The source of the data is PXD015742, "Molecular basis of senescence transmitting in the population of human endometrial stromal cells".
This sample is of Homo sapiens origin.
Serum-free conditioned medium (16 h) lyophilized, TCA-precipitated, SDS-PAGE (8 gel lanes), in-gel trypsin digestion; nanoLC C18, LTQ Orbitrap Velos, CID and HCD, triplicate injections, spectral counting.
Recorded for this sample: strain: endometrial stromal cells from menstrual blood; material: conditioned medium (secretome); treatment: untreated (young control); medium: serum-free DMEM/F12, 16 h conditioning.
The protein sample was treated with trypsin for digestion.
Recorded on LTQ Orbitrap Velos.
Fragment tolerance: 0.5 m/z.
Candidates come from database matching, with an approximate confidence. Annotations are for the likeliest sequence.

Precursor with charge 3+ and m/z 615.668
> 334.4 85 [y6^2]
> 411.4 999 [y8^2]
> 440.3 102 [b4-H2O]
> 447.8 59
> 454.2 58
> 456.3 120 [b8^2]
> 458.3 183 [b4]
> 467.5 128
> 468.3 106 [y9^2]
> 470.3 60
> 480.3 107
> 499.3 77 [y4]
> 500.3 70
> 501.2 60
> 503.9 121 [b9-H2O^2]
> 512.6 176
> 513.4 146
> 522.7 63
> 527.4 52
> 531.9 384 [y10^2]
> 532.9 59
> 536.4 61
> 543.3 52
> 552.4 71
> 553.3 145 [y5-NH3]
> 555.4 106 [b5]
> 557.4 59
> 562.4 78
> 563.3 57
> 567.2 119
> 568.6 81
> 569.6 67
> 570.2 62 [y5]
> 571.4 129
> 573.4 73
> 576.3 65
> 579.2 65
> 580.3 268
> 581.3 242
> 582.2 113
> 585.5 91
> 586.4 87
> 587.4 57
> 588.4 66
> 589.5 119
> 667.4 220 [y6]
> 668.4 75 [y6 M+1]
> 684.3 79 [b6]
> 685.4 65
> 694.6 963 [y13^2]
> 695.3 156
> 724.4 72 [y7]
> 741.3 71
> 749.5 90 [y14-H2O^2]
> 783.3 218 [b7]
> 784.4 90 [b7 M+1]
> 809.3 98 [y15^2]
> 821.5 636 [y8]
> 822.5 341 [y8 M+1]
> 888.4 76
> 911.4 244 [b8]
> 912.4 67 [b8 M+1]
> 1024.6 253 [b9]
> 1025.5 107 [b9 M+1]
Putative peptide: VETQPEVQLPGPAPNLR
Assignment confidence: 0.99
PTMs: none; Molecular formula: C81H133N23O26; Monoisotopic mass: 1843.9792 Da; Intensity explained: 64%; Backbone bonds with an ion: 11 of 16; From protein: Neogenin (NEO1, Q92859); Location: 530-546; Precursor neutral mass: 1843.982 Da; Order not shown by the fragments: V1-E2, T3-Q4, P14-R17